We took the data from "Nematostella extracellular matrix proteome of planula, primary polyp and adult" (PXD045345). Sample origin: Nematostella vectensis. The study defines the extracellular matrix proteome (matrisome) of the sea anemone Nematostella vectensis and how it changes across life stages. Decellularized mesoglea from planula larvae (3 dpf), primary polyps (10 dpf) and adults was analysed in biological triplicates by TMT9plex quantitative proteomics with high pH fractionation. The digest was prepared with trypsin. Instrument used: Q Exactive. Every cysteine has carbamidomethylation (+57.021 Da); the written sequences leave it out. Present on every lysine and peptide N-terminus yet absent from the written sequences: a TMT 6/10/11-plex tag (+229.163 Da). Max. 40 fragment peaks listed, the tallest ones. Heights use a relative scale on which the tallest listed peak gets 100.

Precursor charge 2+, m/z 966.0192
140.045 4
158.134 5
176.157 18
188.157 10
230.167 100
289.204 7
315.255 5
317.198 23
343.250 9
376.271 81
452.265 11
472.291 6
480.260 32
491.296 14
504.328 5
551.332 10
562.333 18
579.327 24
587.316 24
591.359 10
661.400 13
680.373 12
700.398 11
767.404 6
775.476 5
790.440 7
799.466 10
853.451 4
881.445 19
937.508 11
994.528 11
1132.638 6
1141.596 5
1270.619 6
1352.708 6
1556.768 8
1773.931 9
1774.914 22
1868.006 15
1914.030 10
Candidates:
- SYVTSNIFEVADK, 90%
PTMs: only the fixed ones | Calculated mass: 1930.0453 Da | Mass error: -11.1 ppm | Explained intensity: 68% | Bond coverage: 12 of 12 | Protein: Clathrin/coatomer adaptor adaptin-like N-terminal domain-containing protein (NEMVEDRAFT_v1g102295, A7S2T7) | Residues: 398-410 | Taxon: Nematostella vectensis
Marked peaks:
  230.167 cleaved tag
  289.204 a1
  317.198 b1
  376.271 y1
  452.265 a2
  480.260 b2
  491.296 y2
  551.332 a3
  562.333 y3
  579.327 b3
  661.400 y4
  680.373 b4
  767.404 b5
  790.440 y5
  853.451 a6
  881.445 b6
  937.508 y6
  994.528 b7
  1141.596 b8
  1352.708 y10